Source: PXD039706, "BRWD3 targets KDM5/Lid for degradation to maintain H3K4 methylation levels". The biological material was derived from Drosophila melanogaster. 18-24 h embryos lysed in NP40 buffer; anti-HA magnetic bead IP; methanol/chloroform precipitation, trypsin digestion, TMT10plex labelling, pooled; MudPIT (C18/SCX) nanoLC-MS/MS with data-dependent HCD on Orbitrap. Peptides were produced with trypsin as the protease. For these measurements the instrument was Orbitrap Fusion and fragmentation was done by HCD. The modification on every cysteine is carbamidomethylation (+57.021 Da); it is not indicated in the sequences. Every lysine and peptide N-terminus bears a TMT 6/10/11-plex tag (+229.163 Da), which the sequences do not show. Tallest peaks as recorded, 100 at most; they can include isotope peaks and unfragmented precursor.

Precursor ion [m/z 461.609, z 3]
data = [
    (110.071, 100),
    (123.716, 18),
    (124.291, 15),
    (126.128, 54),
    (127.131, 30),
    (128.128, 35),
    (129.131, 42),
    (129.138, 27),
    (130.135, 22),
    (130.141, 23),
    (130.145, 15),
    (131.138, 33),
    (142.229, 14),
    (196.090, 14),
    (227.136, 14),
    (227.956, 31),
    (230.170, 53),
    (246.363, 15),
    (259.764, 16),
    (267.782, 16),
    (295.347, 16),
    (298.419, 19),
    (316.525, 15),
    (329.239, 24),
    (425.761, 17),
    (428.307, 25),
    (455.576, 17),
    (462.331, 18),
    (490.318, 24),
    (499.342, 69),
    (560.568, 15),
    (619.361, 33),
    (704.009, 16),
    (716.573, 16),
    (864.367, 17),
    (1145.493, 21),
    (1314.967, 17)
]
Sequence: VVAHQENK
Assignment confidence: firm
Modifications: only the fixed ones; Molecular formula: C55[13C]8H105N15[15N]2O17; Explained intensity: 63%; Bonds covered: 5 of 7; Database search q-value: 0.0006; Residues whose order the peaks leave open: H4-Q5, N7-K8
What each peak is: 110.07 (immonium H), 126.13 (reporter ion), 127.13 (reporter ion), 128.13 (reporter ion), 129.13 (reporter ion), 129.14 (reporter ion), 130.14 (reporter ion), 130.14 (reporter ion), 130.15 (reporter ion), 131.14 (reporter ion), 230.17 (cleaved tag), 329.24 (b1), 428.31 (b2), 490.32 (y2), 499.34 (b3), 619.36 (y3)